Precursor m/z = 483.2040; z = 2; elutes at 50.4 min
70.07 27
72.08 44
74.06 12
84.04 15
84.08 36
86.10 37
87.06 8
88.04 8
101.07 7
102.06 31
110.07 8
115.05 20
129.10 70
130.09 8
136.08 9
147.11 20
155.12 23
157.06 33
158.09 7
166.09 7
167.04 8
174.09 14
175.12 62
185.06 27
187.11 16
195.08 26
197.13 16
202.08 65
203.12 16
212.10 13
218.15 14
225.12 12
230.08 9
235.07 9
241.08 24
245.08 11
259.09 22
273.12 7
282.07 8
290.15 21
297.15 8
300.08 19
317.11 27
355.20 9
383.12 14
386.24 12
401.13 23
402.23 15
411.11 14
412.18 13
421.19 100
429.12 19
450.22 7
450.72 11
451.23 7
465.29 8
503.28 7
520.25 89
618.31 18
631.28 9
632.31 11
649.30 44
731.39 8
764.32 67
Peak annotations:
  175.12 y1
  290.15 y2
  421.19 y3
  520.25 y4
  649.30 y5
  764.32 y6
  202.08 b2
  317.11 b3
  158.09 y1-NH3
  273.12 y2-NH3
  631.28 y5-H2O
  185.06 b2-NH3
  300.08 b3-NH3
  429.12 b4-NH3
  174.09 a2
  230.08 internal ND
  245.08 internal DE
  72.08 imm(V)
  84.04 imm(E-H2O)
  87.06 imm(N)
  88.04 imm(D)
  102.06 imm(E)
Candidate: SNDEVMDR (confident)
Formula: C36H60N12O17S
Residues the ladder does not order: S1-N2

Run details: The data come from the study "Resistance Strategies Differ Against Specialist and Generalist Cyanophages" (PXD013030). Recorded for this sample: organism: Synechococcus; treatment: cyanophage infection. Cleaved with trypsin. Spectra were recorded on Q Exactive using HCD fragmentation.